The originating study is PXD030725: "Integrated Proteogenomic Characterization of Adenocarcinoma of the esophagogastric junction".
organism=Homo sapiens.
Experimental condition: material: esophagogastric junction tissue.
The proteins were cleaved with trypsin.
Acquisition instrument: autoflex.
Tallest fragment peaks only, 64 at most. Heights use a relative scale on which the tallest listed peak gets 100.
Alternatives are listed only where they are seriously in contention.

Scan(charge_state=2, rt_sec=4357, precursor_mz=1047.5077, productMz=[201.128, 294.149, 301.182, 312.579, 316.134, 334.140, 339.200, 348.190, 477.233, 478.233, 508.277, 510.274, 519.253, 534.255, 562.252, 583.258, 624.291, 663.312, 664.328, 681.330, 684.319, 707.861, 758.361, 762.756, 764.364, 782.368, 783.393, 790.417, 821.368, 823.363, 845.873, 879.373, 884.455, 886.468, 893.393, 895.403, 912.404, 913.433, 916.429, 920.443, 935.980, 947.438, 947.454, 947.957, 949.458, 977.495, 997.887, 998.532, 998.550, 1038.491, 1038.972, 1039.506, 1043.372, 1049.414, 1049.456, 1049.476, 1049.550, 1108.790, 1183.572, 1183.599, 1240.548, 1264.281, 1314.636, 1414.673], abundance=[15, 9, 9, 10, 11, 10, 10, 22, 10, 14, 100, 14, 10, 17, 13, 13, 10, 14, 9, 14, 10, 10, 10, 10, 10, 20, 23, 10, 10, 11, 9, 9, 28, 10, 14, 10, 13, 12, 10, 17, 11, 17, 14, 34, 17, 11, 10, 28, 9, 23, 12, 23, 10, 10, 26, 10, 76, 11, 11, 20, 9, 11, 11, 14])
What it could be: {"TVFEGFTEGELTFQPTYK": "99%"}
Molecular formula: C98H140N20O31 | Precursor mass error: +0.7 ppm | Source protein: Type II inositol 1,4,5-trisphosphate 5-phosphatase (INPP5B, P32019) | Measured neutral mass: 2093.001 Da
Assigned peaks: {"508.277": "y4", "783.393": "y6", "884.455": "y7", "1183.599": "y10", "947.454": "y16^2+", "348.190": "b3", "477.233": "b4", "534.255": "b5", "681.330": "b6", "782.368": "b7", "663.312": "b6-H2O", "764.364": "b7-H2O", "893.393": "b8-H2O", "1038.491": "precursor-H2O^2+", "334.140": "internal-FEG"}